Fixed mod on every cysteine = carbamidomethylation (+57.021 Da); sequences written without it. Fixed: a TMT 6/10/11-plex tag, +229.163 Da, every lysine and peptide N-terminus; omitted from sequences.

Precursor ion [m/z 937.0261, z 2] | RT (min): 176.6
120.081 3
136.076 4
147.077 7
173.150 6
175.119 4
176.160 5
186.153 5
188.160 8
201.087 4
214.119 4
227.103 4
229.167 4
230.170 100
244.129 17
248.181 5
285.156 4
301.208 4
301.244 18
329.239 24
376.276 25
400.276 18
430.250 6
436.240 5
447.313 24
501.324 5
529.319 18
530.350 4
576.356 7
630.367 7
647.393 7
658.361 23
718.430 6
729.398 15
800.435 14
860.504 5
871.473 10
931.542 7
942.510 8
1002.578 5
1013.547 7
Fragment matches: [(376.276, "y1"), (447.313, "y2"), (576.356, "y3"), (647.393, "y4"), (718.430, "y5"), (860.504, "y7"), (931.542, "y8"), (1002.578, "y9"), (329.239, "b1"), (400.276, "b2"), (529.319, "b3"), (658.361, "b4"), (729.398, "b5"), (800.435, "b6"), (871.473, "b7"), (942.510, "b8"), (1013.547, "b9"), (630.367, "y4-NH3"), (301.244, "a1"), (501.324, "a3"), (201.087, "int(AE)"), (214.119, "int(AAA)"), (285.156, "int(AAAA)"), (230.170, "whole tag")]
Top hit: VAEEAAAAAAAAAEAK
Match probability: 99%
Could also be: none close
Molecular formula: C75[13C]8H139N19[15N]2O27
Theoretical neutral mass: 1872.0358 Da
Matched intensity: 80%
Backbone bonds with an ion: 14 of 15
Order taken from the database: none

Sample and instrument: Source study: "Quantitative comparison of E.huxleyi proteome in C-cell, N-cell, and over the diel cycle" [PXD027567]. The sample originates from Emiliania huxleyi. Enzyme: trypsin. Measured on Q Exactive HF (HCD).